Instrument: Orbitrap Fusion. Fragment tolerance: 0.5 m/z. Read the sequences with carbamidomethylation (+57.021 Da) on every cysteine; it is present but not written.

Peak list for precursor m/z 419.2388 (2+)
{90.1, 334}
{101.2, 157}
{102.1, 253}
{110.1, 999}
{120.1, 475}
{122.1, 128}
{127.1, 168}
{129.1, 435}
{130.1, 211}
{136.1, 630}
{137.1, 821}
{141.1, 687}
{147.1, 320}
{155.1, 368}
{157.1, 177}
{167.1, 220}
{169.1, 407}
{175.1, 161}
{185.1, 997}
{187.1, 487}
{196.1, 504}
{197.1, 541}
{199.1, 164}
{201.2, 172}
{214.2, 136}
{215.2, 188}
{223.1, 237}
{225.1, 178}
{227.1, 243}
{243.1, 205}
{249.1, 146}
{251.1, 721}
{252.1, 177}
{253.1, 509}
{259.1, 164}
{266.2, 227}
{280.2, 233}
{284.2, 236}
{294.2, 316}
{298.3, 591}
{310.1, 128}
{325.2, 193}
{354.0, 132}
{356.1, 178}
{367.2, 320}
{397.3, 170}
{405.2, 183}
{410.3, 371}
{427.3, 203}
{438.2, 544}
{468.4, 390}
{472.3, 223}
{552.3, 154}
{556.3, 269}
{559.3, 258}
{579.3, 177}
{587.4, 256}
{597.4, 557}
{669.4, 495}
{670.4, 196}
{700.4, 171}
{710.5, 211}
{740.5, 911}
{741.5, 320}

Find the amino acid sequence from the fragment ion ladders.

With m/z 419.2388 and charge 2+, the precursor has a neutral mass of 836.463 Da.

The y series goes from the C-terminus, and its starting value is water plus a proton (19.018):
y ion 185.1: +166.1 = unidentified residues
y ion 298.3: +113.2 = L/I
y ion 427.3: +129.0 = E
y ion 556.3: +129.0 = E
y ion 669.4: +113.1 = L/I
y ion 740.5: +71.1 = A
Last y ion to whole peptide (MH+): 97.0 = P

So far the sequence reads PALEEL(166.1 Da), with masses in place of the unread parts. I and L are not distinguished.

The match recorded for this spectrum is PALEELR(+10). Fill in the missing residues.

Gap 166.1 -> R(+10) (166.109)
Total: 836.463 Da calculated, 836.463 Da from the precursor.

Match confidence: 99%
Peak assignments: 141.1 (a2); 169.1 (b2); 185.1 (y1); 280.2 (y2-H2O); 298.3 (y2); 410.3 (precursor-H2O(2+)); 427.3 (y3); 556.3 (y4); 669.4 (y5); 670.4 (y5 M+1); 740.5 (y6); 741.5 (y6 M+1)